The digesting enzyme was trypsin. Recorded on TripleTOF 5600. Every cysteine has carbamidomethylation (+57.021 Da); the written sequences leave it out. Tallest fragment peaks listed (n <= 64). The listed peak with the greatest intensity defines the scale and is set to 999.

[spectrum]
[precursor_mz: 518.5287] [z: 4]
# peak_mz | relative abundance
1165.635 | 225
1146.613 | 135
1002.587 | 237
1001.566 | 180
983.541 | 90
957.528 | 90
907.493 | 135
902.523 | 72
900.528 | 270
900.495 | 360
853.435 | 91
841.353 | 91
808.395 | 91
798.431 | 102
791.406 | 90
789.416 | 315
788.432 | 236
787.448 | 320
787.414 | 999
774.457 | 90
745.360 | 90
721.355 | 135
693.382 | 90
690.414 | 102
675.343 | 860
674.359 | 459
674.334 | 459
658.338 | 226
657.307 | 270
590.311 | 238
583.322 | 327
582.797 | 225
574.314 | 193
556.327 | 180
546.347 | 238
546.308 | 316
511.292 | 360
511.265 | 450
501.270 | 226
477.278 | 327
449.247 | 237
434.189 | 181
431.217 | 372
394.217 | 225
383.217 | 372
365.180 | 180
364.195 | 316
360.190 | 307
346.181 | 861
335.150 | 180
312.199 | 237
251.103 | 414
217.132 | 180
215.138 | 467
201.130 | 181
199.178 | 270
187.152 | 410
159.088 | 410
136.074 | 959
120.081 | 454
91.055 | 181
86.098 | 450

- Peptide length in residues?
  16 amino acid residues.

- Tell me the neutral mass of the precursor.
  Using (m/z − 1.00728) × 4, the mass is 2070.086 Da.

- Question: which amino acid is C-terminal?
  The residue is arginine (R).

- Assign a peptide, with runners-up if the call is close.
  YSLLPFWYTLLYQAHR
Confidence: 99%
Lower-ranked matches: n/a

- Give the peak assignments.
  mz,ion
86.098,imm. L/I
120.081,imm. F
136.074,imm. Y
215.138,internal TL
251.103,b2
346.181,b3-H2O
383.217,y3
394.217,y6^2+
477.278,b4
511.265,y4
574.314,b5
657.307,y5-NH3
674.334,y5
787.414,y6
900.495,y7
983.541,y8-H2O
1001.566,y8
1146.613,y9-H2O

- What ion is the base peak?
  m/z 787.414 corresponds to y6, i.e. the last 6 residues (LYQAHR), charge 1+.